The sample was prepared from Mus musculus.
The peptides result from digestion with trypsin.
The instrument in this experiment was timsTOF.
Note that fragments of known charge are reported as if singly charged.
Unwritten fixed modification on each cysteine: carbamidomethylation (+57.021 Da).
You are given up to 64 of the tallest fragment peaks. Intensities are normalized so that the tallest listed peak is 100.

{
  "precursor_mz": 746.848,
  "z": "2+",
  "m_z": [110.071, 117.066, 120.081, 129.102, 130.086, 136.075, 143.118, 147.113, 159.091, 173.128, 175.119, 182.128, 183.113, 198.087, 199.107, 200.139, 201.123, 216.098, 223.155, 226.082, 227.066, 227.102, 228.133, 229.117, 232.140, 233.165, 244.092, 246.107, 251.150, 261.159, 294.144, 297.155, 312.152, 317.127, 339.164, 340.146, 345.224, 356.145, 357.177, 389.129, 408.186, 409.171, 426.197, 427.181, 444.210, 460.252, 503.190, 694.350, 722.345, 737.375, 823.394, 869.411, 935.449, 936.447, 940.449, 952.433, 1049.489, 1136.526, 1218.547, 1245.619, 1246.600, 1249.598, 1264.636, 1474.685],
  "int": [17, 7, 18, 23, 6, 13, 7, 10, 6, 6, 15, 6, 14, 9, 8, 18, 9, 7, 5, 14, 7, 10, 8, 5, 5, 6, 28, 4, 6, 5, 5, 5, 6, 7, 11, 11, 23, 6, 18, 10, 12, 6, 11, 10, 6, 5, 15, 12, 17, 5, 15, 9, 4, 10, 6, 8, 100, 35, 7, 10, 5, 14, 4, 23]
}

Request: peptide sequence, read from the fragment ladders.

The precursor sits at m/z 746.848 with charge 2+, so the neutral mass is 1491.681 Da.

y ions, from the C-terminus, starting at water plus a proton (19.018):
y1 175.119: +156.101 = R
y2 232.140: +57.021 = G
y3 345.224: +113.084 = L/I
y4 460.252: +115.028 = D
y6 694.350: +234.098 = a gap (could be A + Y, or F + S, or H + P, in either order)
y7 823.394: +129.044 = E
y8 952.433: +129.039 = E
y9 1049.489: +97.056 = P
y10 1136.526: +87.037 = S
y11 1249.598: +113.072 = L/I
Interval from the last y ion to the full peptide (MH+): 243.09 = a gap (could be D + Q, or E + N, or G + W, in either order)

b series, reading in from the N-terminus, initial value a proton (1.007):
b2 244.092: +243.085 = a gap (could be D + Q, or E + N, or G + W, in either order)
b3 357.177: +113.085 = L/I
b4 444.210: +87.033 = S

Together the steps give [243.085 Da]LSPEE[234.098 Da]DLGR, with each open stretch written as its mass. Mass does not tell L from I, so L stands for either.

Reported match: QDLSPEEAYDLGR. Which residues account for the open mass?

Gap 243.085 -> QD (243.086)
Gap 234.098 -> AY (234.100)
Its calculated mass is 1491.684 Da, and the precursor gives 1491.681.

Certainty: 0.99
Fragment annotation:
136.075: imm Y
173.128: internal LS-CO
175.119: y1
183.113: internal LS-H2O
199.107: internal PE-CO
201.123: internal LS
216.098: a2
226.082: b2-H2O
227.066: b2-NH3
227.102: internal PE
229.117: internal DL
232.140: y2
244.092: b2
339.164: b3-H2O
340.146: b3-NH3
345.224: y3
356.145: internal PEE
357.177: b3
426.197: b4-H2O
427.181: b4-NH3
444.210: b4
460.252: y4
694.350: y6
823.394: y7
952.433: y8
1049.489: y9
1136.526: y10
1249.598: y11